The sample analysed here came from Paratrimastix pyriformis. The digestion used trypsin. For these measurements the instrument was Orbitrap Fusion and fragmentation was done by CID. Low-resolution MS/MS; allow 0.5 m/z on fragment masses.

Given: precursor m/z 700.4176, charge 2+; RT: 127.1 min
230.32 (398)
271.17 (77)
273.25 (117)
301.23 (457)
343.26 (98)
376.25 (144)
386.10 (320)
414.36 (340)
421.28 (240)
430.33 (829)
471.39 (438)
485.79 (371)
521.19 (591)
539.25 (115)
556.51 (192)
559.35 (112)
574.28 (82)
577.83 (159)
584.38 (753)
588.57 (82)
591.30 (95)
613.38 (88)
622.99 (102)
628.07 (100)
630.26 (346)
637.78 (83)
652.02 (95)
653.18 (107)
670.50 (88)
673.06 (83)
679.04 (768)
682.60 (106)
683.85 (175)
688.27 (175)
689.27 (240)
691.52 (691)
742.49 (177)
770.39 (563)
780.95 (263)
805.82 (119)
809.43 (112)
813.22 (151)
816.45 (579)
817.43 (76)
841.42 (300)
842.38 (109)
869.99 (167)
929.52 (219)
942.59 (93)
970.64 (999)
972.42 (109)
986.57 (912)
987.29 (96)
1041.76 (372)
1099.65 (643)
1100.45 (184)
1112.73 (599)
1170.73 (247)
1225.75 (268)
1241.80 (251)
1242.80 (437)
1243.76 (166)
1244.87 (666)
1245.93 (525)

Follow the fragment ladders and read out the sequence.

Charge 2+ and m/z 700.4176 put the neutral mass of the precursor at 1398.821 Da.

y ions, from the C-terminus, starting at water plus a proton (19.018):
y 430.33: +411.31 = an unread stretch
y 559.35: +129.02 = E
y 630.26: +70.91 = A
y 816.45: +186.19 = W
y 929.52: +113.07 = L/I
y 986.57: +57.05 = G
y 1099.65: +113.08 = L/I
Gap from the last y ion to MH+: 300.18 = A with the terminal +229.16

b ions in order from the N-terminus, measured from a proton (1.007):
b1 301.23: +300.22 = A with the terminal +229.16
b2 414.36: +113.13 = L/I
b3 471.39: +57.03 = G
b4 584.38: +112.99 = L/I
b5 770.39: +186.01 = W
b6 841.42: +71.03 = A
b7 970.64: +129.22 = E
b8 1041.76: +71.12 = A
b9 1112.73: +70.97 = A
b10 1225.75: +113.02 = L/I
Spacing between the final b ion and MH+ minus water: 156.07 = R

Calculated mass 1398.819 Da; matched peptide [TMT6plex]-ALGLWAEAALR. Caveat: nothing in these steps tells L from I.

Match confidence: confident
Ion assignments:
273.25 a1
301.23 b1
414.36 b2
430.33 y4
471.39 b3
556.51 a4
559.35 y5
584.38 b4
613.38 y6-NH3
630.26 y6
691.52 parent-H2O²⁺
742.49 a5
770.39 b5
816.45 y7
817.43 y7 isotope
841.42 b6
842.38 b6 isotope
929.52 y8
942.59 a7
970.64 b7
986.57 y9
1041.76 b8
1099.65 y10
1100.45 y10 isotope
1112.73 b9
1225.75 b10